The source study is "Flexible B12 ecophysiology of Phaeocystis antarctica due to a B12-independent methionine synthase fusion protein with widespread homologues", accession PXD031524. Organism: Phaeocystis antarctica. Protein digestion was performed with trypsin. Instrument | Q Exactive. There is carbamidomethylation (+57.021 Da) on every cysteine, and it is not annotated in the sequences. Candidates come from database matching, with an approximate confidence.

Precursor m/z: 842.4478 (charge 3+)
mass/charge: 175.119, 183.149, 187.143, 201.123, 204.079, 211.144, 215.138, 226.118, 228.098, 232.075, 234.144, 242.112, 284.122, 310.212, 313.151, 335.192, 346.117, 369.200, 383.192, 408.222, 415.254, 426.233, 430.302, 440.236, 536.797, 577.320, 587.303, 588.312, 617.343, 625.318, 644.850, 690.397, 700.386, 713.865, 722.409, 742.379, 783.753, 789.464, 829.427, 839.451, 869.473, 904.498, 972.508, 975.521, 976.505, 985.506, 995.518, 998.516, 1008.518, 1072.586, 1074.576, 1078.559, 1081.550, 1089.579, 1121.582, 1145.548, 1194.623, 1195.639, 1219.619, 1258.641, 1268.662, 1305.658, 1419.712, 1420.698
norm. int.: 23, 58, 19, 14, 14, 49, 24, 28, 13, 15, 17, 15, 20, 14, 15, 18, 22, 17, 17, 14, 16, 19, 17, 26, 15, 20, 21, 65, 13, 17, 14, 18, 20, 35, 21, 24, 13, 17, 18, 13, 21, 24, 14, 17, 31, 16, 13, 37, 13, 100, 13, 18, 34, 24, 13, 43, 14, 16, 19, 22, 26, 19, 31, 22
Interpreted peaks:
183.149	a2
211.144	b2
234.144	y2
284.122	internal PAD
335.192	y3
383.192	internal PADV
536.797	y10(2+)
577.320	y5
617.343	internal PPSVHV
625.318	internal PADVLE
644.850	b13-H2O(2+)
690.397	y6
789.464	y7
904.498	y8
975.521	y9
1072.586	y10
1219.619	y11
First choice: LPPSVHVGLFSATM(ox)PADVLELTSK (90%)
Mods: oxidation on M14; Molecular formula: C114H185N27O35S; Mass error: -1.2 ppm; Backbone bonds with an ion: 10 of 23; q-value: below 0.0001; Precursor neutral mass: 2524.322 Da; Stretches of unproven order: L1-P2, P3-T13, E20-L21, S23-K24
Likely also present: LSGPALM(ox)EFYEGLIK (2+, m/z 842.44): b2 201.123, b5 426.233, y4 430.302, y6 722.409, y7 869.473, y8 998.516, y9 1145.548, y10 1258.641